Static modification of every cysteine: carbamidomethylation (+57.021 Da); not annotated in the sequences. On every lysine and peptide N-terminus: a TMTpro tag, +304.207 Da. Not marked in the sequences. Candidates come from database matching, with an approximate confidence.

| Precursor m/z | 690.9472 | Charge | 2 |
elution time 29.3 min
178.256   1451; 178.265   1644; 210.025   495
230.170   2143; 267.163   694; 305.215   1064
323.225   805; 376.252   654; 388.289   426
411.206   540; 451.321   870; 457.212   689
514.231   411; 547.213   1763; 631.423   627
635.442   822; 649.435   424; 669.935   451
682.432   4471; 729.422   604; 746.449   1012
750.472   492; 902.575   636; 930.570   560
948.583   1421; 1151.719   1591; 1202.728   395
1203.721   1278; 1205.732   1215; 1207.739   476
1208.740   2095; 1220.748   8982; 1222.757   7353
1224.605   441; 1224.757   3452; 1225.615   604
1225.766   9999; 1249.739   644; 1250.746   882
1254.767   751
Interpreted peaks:
mz,ion
305.215,whole tag
376.252,b1
451.321,y1
631.423,b3
635.442,y3
682.432,p-NH3++
729.422,b4-NH3
746.449,b4
750.472,y4
902.575,a6
930.570,b6
Hits:
* AVRDALK, good
Modified residues: only the fixed ones
Mass error: +3.8 ppm
Matched intensity: 18%
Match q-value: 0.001
Protein match: ATP synthase F(1) complex subunit epsilon, mitochondrial (Atp5f1e, P56382)
Residues: 22-28
Species: Mus musculus
Residues whose order the peaks leave open: V2-R3, A5-L6

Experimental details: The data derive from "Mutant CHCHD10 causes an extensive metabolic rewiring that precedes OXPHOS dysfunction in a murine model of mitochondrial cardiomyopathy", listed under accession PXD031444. Sample origin: Mus musculus. Recorded for this sample: material: heart. Proteolytic enzyme: trypsin. Tandem mass spectra were obtained on Orbitrap Fusion Lumos by means of HCD fragmentation.